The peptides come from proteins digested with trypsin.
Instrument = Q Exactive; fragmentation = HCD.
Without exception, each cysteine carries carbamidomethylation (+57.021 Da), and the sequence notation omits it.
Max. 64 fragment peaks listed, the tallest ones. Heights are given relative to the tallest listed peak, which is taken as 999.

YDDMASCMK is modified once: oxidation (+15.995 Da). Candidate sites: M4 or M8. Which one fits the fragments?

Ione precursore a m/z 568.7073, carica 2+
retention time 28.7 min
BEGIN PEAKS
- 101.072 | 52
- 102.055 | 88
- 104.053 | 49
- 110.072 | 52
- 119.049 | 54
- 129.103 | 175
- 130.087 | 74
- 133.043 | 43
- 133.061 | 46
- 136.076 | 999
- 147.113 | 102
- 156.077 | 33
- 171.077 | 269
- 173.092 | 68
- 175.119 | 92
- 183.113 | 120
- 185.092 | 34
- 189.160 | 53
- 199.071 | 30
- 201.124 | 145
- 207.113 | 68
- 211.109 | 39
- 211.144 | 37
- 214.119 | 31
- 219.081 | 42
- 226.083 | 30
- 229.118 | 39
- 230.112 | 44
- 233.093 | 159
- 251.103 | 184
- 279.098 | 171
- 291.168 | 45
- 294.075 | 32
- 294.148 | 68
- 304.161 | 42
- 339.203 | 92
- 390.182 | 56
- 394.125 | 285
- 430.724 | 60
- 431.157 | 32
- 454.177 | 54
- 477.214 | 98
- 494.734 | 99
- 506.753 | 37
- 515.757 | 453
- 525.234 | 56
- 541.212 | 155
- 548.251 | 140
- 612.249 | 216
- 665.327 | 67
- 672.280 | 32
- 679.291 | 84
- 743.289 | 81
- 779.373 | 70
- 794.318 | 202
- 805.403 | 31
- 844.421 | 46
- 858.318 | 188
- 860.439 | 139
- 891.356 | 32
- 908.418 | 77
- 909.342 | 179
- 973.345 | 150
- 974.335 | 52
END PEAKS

With the modification on M8 there is a fit to y2 at 294.148, y4 at 541.212 and y5 at 612.249; with it on M4 there is not. Result: site M8, YDDMASCM[+15.9949]K.

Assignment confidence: 0.99
Ions assigned:
M immonium: 104.05
y1-H2O: 129.10
y1-NH3: 130.09
C(cam) immonium: 133.04
Y immonium: 136.08
y1: 147.11
a2: 251.10
b2: 279.10
y2: 294.15
y3-CH4SO: 390.18
b3: 394.13
y3: 454.18
y4-CH4SO: 477.21
y4: 541.21
y5-CH4SO: 548.25
y5: 612.25
y6-CH4SO: 679.29
y6: 743.29
y7-CH4SO: 794.32
y7: 858.32
y8-CH4SO: 909.34
y8: 973.35